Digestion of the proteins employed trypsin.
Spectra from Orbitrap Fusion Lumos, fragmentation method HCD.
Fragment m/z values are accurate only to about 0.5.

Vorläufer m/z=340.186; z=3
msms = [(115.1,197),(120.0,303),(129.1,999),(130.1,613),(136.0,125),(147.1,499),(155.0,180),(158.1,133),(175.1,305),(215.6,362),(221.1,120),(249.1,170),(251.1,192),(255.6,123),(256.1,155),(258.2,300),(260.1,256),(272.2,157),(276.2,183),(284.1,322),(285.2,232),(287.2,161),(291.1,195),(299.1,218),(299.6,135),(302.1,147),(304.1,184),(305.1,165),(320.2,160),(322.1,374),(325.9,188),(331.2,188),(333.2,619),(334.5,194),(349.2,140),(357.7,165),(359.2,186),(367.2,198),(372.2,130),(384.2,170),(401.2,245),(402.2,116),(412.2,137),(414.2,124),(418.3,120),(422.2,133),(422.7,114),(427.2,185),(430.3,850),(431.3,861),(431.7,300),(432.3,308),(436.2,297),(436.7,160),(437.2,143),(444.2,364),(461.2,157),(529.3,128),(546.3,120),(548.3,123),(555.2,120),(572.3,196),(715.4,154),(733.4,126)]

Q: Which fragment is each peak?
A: 120.0 Imm-F, 129.1 y1-H2O, 147.1 y1, 158.1 b1, 215.6 y4²⁺, 276.2 y2, 333.2 y3, 357.7 y6²⁺, 372.2 b6²⁺, 430.3 y4, 431.3 y7²⁺, 436.7 b7²⁺, 461.2 b3

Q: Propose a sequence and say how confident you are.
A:
- (carb)-NFRKPGEK (0.90)

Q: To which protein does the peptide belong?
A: Non-POU domain-containing octamer-binding protein (NONO, Q15233), residues 61 to 68.

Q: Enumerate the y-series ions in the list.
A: y1, y2, y3, y4, y6 and y7.

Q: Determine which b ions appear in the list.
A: b1, b3, b6 and b7.

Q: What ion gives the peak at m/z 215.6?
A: Ion: y4²⁺. m/z: 215.6. Corresponds to the last 4 residues (PGEK), charge 2+.